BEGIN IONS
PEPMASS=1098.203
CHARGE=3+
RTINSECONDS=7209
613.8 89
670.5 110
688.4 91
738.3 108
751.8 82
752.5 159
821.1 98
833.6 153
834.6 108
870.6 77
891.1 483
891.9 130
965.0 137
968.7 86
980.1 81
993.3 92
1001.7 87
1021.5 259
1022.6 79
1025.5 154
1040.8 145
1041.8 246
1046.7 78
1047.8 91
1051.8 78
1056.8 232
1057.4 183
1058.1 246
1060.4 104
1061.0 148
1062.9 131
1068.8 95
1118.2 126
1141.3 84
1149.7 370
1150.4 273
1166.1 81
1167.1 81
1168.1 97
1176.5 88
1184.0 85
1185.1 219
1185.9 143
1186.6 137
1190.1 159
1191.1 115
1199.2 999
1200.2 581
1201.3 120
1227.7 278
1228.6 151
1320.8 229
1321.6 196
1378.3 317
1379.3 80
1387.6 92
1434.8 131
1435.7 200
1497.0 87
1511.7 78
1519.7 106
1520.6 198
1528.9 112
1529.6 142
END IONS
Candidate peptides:
- LR[Label:13C(6)]ISPDR[Label:13C(6)]VYINYYDM[Oxidation]NAANVGWNNSTFA	99%
Modifications: a heavy SILAC label on R2, a heavy SILAC label on R7 and oxidation on M15; Chemical formula: C134[13C]12H214N40O45S; Calculated mass: 3291.5810 Da; Residues whose order the peaks leave open: L1-D6, R7-D14, A18-N19, S25-T26, F27-A28
Fragment annotation:
670.5: b11²⁺ or b6-H2O
688.4: b6
833.6: b13²⁺ or b7-NH3
891.1: b14²⁺
965.0: b15²⁺
1021.5: b16²⁺
1057.4: b17²⁺
1149.7: b19²⁺
1199.2: b20²⁺
1227.7: b21²⁺
1320.8: b22²⁺
1434.8: b24²⁺
1528.9: b26²⁺

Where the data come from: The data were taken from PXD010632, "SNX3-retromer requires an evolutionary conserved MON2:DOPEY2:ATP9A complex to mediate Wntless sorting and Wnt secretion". The sample is from Homo sapiens. Sample conditions: strain: RPE-1; material: cell lysate; extract: GFP nanotrap immunoprecipitation; silac channels: GFP (light), GFP-SNX3 (medium), GFP-SNX12 (heavy). The peptides come from proteins digested with trypsin. The spectra come from LTQ Orbitrap Velos, and fragmentation was by CID. Low-resolution MS/MS; allow 0.5 m/z on fragment masses.